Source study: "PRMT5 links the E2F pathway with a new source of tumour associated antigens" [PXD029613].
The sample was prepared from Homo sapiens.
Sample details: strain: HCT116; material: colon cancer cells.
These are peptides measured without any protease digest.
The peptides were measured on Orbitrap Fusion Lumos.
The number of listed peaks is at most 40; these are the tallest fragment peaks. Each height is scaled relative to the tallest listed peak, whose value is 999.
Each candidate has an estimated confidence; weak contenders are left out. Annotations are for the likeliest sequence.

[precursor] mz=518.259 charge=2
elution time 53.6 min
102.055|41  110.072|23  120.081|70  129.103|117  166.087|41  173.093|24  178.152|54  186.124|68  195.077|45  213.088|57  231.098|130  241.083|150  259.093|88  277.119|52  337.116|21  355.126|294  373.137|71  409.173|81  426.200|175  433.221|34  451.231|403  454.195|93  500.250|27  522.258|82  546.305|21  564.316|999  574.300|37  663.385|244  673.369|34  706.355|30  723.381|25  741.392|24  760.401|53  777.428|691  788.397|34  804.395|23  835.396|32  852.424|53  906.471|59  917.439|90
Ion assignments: 166.087: y1; 451.231: y3; 564.316: y4; 663.385: y5; 777.428: y6; 906.471: y7; 259.093: b2; 373.137: b3; 741.392: b6; 277.119: y2-H2O; 433.221: y3-H2O; 546.305: y4-H2O; 760.401: y6-NH3; 241.083: b2-H2O; 355.126: b3-H2O; 454.195: b4-H2O; 723.381: b6-H2O; 852.424: b7-H2O; 102.055: a1; 231.098: a2; 120.081: Imm-F
Leading candidate: EENVIREF (0.99)
Chemical formula: C45H70N12O16
Share of listed intensity explained: 78%
Bond coverage: 7 of 7
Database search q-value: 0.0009
Taxon: Homo sapiens